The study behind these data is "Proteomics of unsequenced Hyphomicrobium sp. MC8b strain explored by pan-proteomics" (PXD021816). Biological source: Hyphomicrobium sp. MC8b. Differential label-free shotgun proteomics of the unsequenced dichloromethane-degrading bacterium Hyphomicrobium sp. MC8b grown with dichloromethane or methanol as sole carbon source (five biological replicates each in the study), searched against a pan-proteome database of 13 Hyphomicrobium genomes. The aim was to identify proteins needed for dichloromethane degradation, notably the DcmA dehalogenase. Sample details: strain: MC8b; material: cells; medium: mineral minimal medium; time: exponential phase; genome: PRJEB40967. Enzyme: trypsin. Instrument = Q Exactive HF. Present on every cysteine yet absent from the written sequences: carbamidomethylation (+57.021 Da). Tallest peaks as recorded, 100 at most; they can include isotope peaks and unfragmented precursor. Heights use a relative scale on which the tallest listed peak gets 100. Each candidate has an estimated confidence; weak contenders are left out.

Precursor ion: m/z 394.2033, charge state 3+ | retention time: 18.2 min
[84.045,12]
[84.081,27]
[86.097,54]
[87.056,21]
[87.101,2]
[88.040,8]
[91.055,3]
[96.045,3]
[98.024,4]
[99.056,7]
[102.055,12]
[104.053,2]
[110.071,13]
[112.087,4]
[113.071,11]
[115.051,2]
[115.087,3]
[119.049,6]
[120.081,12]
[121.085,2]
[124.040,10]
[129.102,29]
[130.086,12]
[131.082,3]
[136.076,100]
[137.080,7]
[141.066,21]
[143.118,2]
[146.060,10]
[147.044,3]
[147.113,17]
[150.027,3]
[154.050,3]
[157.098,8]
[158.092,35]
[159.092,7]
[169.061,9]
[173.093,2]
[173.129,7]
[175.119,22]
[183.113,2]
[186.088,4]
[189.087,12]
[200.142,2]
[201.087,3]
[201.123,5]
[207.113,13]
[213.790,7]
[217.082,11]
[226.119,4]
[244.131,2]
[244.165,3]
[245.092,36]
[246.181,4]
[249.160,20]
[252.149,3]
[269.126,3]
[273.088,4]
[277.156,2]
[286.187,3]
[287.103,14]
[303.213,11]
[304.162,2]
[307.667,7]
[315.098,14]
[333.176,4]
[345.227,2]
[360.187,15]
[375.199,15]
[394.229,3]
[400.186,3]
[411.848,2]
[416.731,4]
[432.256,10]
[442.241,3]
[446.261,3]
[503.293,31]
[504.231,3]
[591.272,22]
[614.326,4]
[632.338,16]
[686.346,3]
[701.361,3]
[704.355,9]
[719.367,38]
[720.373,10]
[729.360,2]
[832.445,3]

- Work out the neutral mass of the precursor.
  M = (m/z − 1.00728) × 3 = 1179.588 Da.

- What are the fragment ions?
  136.076 -> immonium Y; 86.097 -> immonium L/I; 719.367 -> y6; 158.092 -> a2; 503.293 -> y4; 129.102 -> y1-H2O; 84.081 -> immonium K-NH3; 87.056 -> a1; 249.160 -> internal YL-CO; 147.113 -> y1; 632.338 -> y5; 360.187 -> y6²⁺; 189.087 -> internal SE-CO; 102.055 -> immonium E; 130.086 -> y1-NH3; 84.045 -> immonium E-H2O; 303.213 -> y2; 217.082 -> internal SE; 432.256 -> y3; 720.373 -> y6+i; 169.061 -> b2-NH3; 137.080 -> immonium Y+i; 307.667 -> y5-H2O²⁺; 173.129 -> internal LS-CO; 201.123 -> internal LS; 186.088 -> b2; 416.731 -> y7²⁺; 614.326 -> y5-H2O; 112.087 -> immonium R-NH3; 286.187 -> y2-NH3; 201.087 -> internal EA; 701.361 -> y6-H2O; 832.445 -> y7; 252.149 -> y4²⁺; 87.101 -> immonium L/I+i; 173.093 -> internal EA-CO; 183.113 -> internal LS-H2O; 277.156 -> internal YL

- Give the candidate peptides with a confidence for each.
  NAYLSEAERK (confidence 0.99)